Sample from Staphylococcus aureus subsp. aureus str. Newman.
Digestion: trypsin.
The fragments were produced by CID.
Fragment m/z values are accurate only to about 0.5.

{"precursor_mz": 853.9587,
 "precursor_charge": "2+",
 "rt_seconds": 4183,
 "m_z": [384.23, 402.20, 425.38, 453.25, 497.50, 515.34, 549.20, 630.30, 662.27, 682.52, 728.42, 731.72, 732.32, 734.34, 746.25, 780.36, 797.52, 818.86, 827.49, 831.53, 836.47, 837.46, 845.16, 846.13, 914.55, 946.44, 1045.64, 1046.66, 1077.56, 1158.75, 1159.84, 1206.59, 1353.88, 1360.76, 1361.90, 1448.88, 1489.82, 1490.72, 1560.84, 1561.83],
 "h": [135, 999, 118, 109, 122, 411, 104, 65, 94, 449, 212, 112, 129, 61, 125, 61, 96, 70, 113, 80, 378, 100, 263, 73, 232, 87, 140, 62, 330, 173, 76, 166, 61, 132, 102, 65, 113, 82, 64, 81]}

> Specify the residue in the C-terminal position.
K, lysine.

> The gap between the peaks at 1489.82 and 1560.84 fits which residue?
gap=71.02; residue=alanine (A); residue mass=71.04

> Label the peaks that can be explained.
- y5, 549.20
- y6, 662.27
- y15^2, 797.52
- b9, 946.44
- b10, 1045.64
- b11, 1158.75
- b13, 1360.76
- b14, 1489.82
- b15, 1560.84
- b7-18, 728.42
- parent-18^2, 845.16
- b10 M+1, 1046.66
- b11 M+1, 1159.84
- b13 M+1, 1361.90
- b14 M+1, 1490.72

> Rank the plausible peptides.
LRGAYNAISVLSDEAK [firm]

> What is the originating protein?
L-threonine dehydratase biosynthetic IlvA (ilvA, Q99SJ1), residues 57 to 72.

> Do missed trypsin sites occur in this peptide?
Missed cleavages: 1; C-terminal to R2.

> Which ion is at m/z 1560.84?
The ion observed at m/z 1560.84 is b15. It represents the first 15 residues (LRGAYNAISVLSDEA), charge 1+.

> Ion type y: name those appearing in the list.
y5, y6 and y15.